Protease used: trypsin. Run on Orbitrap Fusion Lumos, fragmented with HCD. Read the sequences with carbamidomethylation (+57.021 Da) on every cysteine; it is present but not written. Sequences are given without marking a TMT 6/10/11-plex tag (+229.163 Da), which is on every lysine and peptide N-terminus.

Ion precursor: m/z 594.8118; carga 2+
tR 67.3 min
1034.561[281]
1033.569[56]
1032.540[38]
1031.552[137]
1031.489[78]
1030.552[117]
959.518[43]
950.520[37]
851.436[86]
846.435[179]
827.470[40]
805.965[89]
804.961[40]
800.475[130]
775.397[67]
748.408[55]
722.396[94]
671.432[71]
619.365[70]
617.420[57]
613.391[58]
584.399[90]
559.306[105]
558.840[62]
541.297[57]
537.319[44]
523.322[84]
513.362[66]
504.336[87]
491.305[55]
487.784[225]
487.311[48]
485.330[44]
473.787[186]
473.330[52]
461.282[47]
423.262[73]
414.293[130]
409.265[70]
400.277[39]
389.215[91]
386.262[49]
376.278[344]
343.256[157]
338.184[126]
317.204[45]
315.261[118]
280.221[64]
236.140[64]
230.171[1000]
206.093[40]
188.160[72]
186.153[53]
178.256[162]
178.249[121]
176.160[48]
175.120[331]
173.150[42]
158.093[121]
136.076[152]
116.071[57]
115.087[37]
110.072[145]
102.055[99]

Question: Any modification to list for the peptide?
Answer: Modifications to report: none.

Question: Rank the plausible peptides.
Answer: ISYEEYR
Certainty: good, 90%

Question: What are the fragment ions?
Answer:
175.120	y1
338.184	y2
343.256	b1
722.396	b4
851.436	b5
158.093	y1-17
315.261	a1
102.055	imm. E
136.076	imm. Y
230.171	whole tag

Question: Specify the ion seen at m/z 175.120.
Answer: m/z 175.120, ion y1, the last residue (R), charge 1+.

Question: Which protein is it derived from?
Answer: Prevent-host-death family protein (Dhaf_1929, B8FR54), residues 60 to 66.